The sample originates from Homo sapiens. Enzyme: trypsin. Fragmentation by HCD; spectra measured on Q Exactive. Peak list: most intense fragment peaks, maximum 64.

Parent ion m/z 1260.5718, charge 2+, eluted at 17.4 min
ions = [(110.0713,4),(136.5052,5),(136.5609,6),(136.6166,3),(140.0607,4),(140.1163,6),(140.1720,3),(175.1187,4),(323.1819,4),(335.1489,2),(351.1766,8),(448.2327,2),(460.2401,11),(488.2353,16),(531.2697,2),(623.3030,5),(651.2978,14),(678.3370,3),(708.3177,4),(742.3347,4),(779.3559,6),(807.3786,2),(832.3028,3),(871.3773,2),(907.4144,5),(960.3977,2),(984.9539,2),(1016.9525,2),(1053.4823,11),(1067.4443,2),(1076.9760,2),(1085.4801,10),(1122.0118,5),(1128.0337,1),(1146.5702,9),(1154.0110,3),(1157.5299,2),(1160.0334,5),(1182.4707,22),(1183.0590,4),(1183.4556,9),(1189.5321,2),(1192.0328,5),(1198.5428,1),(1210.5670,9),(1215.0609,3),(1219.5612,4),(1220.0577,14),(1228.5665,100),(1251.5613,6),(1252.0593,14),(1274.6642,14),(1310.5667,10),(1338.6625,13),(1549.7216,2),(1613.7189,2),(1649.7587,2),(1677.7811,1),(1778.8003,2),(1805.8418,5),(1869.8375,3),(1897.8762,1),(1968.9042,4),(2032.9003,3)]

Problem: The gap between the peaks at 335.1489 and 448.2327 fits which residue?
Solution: Gap of 113.0838 observed, consistent with residue mass 113.0841 for leucine or isoleucine (L/I).

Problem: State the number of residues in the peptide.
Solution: It has 21 residues.

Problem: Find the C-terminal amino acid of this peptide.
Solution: Arginine [R].

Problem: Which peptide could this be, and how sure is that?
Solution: {"AAAHHYGAQC(cam)DKPNKEFM(ox)LC(cam)R": "very strong, 99%"}

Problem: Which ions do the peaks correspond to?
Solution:
ion	m/z
y1	175.1187
y2	335.1489
y3	448.2327
y5	742.3347
y6	871.3773
y9	1210.5670
y10	1338.6625
y12	1613.7189
y15	1869.8375
y16	2032.9003
y16++	1016.9525
y17++	1085.4801
y18++	1154.0110
y19++	1189.5321
b4	351.1766
b5	488.2353
b6	651.2978
b7	708.3177
b8	779.3559
b9	907.4144
b10	1067.4443
b11	1182.4707
b12	1310.5667
b15	1649.7587
b16	1778.8003
y4-CH4SO	531.2697
y5-CH4SO	678.3370
y6-CH4SO	807.3786
y9-CH4SO	1146.5702
y10-CH4SO	1274.6642
y12-CH4SO	1549.7216
y13-CH4SO	1677.7811
y15-CH4SO	1805.8418
y16-CH4SO	1968.9042
y16-CH4SO++	984.9539
y17-CH4SO++	1053.4823
y17-NH3++	1076.9760
y18-CH4SO++	1122.0118
y19-CH4SO++	1157.5299
a4	323.1819
a5	460.2401
a6	623.3030
p-CH4SO++	1228.5665
p-H2O++	1251.5613
p-NH3++	1252.0593
immonium H	110.0713

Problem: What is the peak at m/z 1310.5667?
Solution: m/z 1310.5667 is due to b12, that is, the first 12 residues (AAAHHYGAQCDK), charge 1+.

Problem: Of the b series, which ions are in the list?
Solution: b4, b5, b6, b7, b8, b9, b10, b11, b12, b15 and b16.

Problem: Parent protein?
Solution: NADH dehydrogenase [ubiquinone] 1 alpha subcomplex subunit 8 (NDUFA8, P51970), residues 27 to 47.